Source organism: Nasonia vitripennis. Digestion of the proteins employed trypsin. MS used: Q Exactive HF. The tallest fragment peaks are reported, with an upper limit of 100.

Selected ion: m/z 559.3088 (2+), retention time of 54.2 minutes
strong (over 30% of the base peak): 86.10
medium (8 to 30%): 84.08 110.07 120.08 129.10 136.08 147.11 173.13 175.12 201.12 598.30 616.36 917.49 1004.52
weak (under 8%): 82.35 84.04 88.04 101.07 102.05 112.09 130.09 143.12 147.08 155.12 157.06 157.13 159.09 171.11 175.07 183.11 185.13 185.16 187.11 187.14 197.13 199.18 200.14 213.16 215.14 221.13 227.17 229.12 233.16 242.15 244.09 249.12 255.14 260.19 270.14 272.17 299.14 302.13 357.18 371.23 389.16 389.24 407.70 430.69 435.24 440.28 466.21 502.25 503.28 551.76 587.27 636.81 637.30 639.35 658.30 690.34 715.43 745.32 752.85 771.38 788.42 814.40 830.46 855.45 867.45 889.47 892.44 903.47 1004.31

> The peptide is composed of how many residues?
The peptide has 10 residues.

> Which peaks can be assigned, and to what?
84.04 = immonium E-18; 84.08 = immonium K-17; 86.10 = immonium L/I; 88.04 = immonium D; 102.05 = immonium E; 129.10 = y1-18; 130.09 = y1-17; 147.08 = int SS-28; 147.11 = y1; 157.06 = int SS-18; 173.13 = a2; 175.07 = int SS; 183.11 = b2-18; 185.16 = int VI-28; 201.12 = b2; 213.16 = int VI; 244.09 = int NE; 260.19 = y2; 270.14 = b3-18; 302.13 = int SDV; 357.18 = int INE; 371.23 = y3-18; 389.16 = int SSDV; 389.24 = y3; 502.25 = b5; 503.28 = y4; 616.36 = y5; 715.43 = y6; 830.46 = y7; 917.49 = y8; 1004.52 = y9

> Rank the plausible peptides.
1. ISSDVINELK (confidence 0.99)

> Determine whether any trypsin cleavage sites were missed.
There are none.

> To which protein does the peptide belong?
RNA helicase (A0A7M7GA21), residues 266 to 275; the same sequence is also encoded elsewhere (other genes: 1).

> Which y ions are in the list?
y1, y2, y3, y4, y5, y6, y7, y8 and y9.